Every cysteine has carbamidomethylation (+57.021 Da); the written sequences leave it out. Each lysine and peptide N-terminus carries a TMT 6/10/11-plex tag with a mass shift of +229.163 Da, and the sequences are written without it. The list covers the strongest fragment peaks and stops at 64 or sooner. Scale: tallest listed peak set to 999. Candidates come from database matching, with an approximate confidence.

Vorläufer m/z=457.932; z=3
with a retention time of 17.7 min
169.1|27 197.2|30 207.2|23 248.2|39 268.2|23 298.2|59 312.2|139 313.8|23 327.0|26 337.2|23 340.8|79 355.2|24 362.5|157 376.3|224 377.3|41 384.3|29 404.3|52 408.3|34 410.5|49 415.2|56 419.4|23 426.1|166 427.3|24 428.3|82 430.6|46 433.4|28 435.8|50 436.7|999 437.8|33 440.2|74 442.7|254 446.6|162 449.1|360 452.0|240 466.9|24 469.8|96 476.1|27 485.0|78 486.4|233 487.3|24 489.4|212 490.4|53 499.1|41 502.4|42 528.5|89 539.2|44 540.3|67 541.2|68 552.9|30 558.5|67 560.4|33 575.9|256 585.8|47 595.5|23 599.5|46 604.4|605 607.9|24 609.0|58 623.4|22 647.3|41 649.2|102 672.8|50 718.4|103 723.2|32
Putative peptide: SNAM(ox)PHIK
Estimated probability: 95%
Next best: none in contention
Modifications: oxidation on M4 | Calculated monoisotopic mass: 1370.7746 Da | Cleavages seen: 5 of 7 | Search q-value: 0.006 | Order not fixed by the main ion series: N2-A3, P5-H6
Annotation:
169.1|27(unassigned) 197.2|30(unassigned) 207.2|23(unassigned) 248.2|39(unassigned) 268.2|23(unassigned) 298.2|59(unassigned) 312.2|139(unassigned) 313.8|23(unassigned) 327.0|26(unassigned) 337.2|23(unassigned) 340.8|79(unassigned) 355.2|24(unassigned) 362.5|157(y4++) 376.3|224(y1) 377.3|41(y1 M+1) 384.3|29(unassigned) 404.3|52(unassigned) 408.3|34(unassigned) 410.5|49(unassigned) 415.2|56(unassigned) 419.4|23(unassigned) 426.1|166(unassigned) 427.3|24(unassigned) 428.3|82(unassigned) 430.6|46(unassigned) 433.4|28(unassigned) 435.8|50(unassigned) 436.7|999(unassigned) 437.8|33(unassigned) 440.2|74(unassigned) 442.7|254(b6++) 446.6|162(unassigned) 449.1|360(unassigned) 452.0|240(p-H2O+++) 466.9|24(unassigned) 469.8|96(unassigned) 476.1|27(unassigned) 485.0|78(unassigned) 486.4|233(unassigned) 487.3|24(unassigned) 489.4|212(y2) 490.4|53(y2 M+1) 499.1|41(unassigned) 502.4|42(b3) 528.5|89(y7++) 539.2|44(unassigned) 540.3|67(unassigned) 541.2|68(unassigned) 552.9|30(unassigned) 558.5|67(unassigned) 560.4|33(unassigned) 575.9|256(unassigned) 585.8|47(unassigned) 595.5|23(unassigned) 599.5|46(unassigned) 604.4|605(unassigned) 607.9|24(unassigned) 609.0|58(unassigned) 623.4|22(unassigned) 647.3|41(unassigned) 649.2|102(b4) 672.8|50(unassigned) 718.4|103(unassigned) 723.2|32(unassigned)

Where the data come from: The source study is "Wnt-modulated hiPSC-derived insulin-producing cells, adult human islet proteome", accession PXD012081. The sample was obtained from Homo sapiens. Conditions of this sample: run type: fraction series; material: hiPSC-derived pancreatic endocrine cells and adult pancreatic islets (mixed in TMT pool); extract: basic pH reversed-phase peptide fraction. Enzymatic digestion was performed using trypsin. Data were collected with CID fragmentation on Orbitrap Fusion. Low-resolution MS/MS; allow 0.5 m/z on fragment masses.